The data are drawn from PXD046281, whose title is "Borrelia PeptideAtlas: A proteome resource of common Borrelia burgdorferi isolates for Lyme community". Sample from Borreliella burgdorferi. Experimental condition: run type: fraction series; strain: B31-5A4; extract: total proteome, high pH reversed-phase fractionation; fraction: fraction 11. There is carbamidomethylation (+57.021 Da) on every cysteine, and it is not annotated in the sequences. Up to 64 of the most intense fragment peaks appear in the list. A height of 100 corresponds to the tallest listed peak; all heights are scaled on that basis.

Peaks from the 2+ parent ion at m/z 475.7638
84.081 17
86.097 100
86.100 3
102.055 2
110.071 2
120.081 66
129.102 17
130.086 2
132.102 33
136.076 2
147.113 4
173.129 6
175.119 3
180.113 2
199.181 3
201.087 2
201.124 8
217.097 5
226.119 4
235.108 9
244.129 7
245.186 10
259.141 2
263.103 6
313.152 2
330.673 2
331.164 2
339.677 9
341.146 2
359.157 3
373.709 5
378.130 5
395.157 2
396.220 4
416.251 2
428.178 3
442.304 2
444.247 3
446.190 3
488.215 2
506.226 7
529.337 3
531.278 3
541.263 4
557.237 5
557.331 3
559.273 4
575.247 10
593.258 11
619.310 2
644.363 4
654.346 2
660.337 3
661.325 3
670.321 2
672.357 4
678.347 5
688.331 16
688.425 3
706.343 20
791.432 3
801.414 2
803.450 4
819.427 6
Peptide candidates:
  N[+0.9840]FDKSLIL (0.99)
Modifications: deamidation on N1; Elemental formula: C44H71N9O14; Intensity explained: 73%; Cleavages seen: 6 of 7; Measured neutral mass: 949.513 Da
What each peak is: {"K-NH3 immonium": 84.081, "L/I immonium": 86.097, "F immonium": 120.081, "y1": 132.102, "SL-CO internal": 173.129, "SL internal": 201.124, "a2": 235.108, "DK internal": 244.129, "y2": 245.186, "b2": 263.103, "DKS-H2O internal": 313.152, "DKS internal": 331.164, "b3": 378.130, "KSLI internal": 442.304, "DKSL internal": 444.247, "b4-H2O": 488.215, "b4": 506.226, "b5-H2O": 575.247, "b5": 593.258, "a6": 678.347, "b6-H2O": 688.331, "y6": 688.425, "b6": 706.343, "a7": 791.432, "b7-H2O": 801.414, "b7": 819.427}